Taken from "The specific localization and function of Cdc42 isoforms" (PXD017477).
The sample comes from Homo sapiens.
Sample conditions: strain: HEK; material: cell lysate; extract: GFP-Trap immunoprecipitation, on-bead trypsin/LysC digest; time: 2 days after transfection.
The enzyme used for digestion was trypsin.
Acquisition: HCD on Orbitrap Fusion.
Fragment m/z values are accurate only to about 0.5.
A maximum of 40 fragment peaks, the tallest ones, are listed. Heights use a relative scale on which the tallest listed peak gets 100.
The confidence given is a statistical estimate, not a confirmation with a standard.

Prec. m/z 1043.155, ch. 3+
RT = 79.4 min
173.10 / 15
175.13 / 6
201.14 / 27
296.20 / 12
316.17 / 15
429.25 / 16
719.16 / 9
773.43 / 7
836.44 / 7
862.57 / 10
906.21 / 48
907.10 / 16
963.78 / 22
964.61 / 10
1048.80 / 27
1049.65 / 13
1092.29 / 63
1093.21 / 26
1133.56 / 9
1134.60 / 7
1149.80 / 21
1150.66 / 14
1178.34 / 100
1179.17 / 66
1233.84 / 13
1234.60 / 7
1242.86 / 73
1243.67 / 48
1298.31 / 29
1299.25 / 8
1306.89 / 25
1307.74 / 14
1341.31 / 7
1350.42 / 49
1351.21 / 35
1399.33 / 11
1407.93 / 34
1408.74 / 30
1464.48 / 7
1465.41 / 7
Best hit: LSLDSQEGDSGLDSGTERFPSLSESLMNR (99%)
Calculated monoisotopic mass: 3126.4412 Da; Bonds covered: 17 of 28; Taxon: Homo sapiens; Order not shown by the fragments: L1-S2, G11-L12, G15-E17, R18-F19, P20-L22, S23-S25, L26-N28
Fragment annotation: [(173.10, "a2"), (175.13, "y1"), (201.14, "b2"), (296.20, "b3-H2O"), (429.25, "b4"), (719.16, "y12++"), (773.43, "b7"), (836.44, "y7"), (862.57, "y15++"), (906.21, "y16++"), (963.78, "y17++"), (1048.80, "y19++"), (1092.29, "y20++"), (1133.56, "y10"), (1134.60, "y10 iso1"), (1149.80, "y21++"), (1178.34, "y22++"), (1233.84, "y23-H2O++"), (1242.86, "y23++"), (1298.31, "b25++"), (1306.89, "y24++"), (1341.31, "y25-H2O++"), (1350.42, "y25++"), (1407.93, "y26++"), (1464.48, "y27++")]